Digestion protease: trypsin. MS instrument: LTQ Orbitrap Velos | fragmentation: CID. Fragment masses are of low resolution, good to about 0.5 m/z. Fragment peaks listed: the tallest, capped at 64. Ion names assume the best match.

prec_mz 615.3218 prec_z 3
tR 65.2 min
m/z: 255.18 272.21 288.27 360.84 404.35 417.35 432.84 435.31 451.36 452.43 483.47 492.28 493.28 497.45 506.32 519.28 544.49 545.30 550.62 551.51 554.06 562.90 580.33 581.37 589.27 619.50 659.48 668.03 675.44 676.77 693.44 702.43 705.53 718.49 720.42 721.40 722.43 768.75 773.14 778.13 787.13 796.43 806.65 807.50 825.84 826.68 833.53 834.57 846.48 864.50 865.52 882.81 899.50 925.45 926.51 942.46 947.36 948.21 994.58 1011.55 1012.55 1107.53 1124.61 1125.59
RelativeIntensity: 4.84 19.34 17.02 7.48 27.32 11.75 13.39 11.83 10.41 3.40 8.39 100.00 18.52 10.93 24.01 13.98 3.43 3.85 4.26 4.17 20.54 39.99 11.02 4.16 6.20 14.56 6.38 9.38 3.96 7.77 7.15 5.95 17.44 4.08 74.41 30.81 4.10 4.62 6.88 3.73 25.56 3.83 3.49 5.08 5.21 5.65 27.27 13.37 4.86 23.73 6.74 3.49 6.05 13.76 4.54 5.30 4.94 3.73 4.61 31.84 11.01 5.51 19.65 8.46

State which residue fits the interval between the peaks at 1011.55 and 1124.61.
The spacing comes out at 113.06. That corresponds to leucine or isoleucine (L/I), residue mass 113.08.

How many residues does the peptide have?
14 amino acid residues.

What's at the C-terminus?
That is arginine (R).

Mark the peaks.
y(2): 272.21
y(3): 435.31
y(4): 492.28
y(6): 720.42
y(6)++: 360.84
y(7): 833.53
b(1): 404.35
b(4): 693.44
b(5): 807.50
b(6): 864.50
b(6)++: 432.84
b(7): 1011.55
b(7)++: 506.32
b(8): 1124.61
b(8)++: 562.90
b(9)++: 619.50
b(11)++: 705.53
b(12)++: 787.13
y(2)-NH3: 255.18
y(5)-H2O: 589.27
y(6)-H2O: 702.43
b(4)-H2O: 675.44
b(6)-H2O: 846.48
b(7)-H2O++: 497.45
b(8)-H2O++: 554.06
b(10)-H2O++: 668.03
y(7)++ or y(3)-H2O: 417.35
b(2) or y(9)++: 519.28
y(4) iso1: 493.28
y(6) iso1: 721.40
y(7) iso1: 834.57
b(6) iso1: 865.52
b(7) iso1: 1012.55
b(8) iso1: 1125.59

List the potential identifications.
[iTRAQ8plex]-VDSSNGFLIDGYPR (prob. 99%)

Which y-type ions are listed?
y2, y3, y4, y6 and y7.

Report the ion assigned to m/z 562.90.
m/z 562.90 corresponds to b(8)++, i.e. the first 8 residues (VDSSNGFL), charge 2+.